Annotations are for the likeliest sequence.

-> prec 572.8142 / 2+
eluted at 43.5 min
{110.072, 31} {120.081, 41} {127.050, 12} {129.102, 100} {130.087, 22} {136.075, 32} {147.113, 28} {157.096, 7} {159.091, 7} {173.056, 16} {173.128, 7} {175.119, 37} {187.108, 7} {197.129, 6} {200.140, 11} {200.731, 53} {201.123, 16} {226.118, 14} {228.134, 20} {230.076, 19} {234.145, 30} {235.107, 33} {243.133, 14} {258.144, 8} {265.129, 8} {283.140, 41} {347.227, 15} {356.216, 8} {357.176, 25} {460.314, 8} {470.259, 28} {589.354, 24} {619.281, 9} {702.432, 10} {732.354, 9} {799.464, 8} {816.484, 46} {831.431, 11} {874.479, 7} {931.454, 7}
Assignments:
129.102  y1-H2O
816.484  y7
234.145  y2
470.259  internal-NIEL
147.113  y1
357.176  internal-NIE
589.354  y5
130.087  y1-NH3
230.076  b3
173.056  b2
347.227  y3
702.432  y6
356.216  internal-IEL
460.314  y4
799.464  y7-NH3
Proposed peptides:
1. GDGVNIELISK (high)
Mods: none | Formula: C49H85N13O18 | Mass error: +0.3 ppm | Protein's organism: Apis mellifera | Neutral mass: 1143.614 Da | Residues the ladder does not order: G1-D2

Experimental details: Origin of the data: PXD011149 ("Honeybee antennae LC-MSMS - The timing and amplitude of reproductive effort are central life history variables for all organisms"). Sampled organism(s): Apis mellifera. Protease for the digest: trypsin. Instrument = Q Exactive.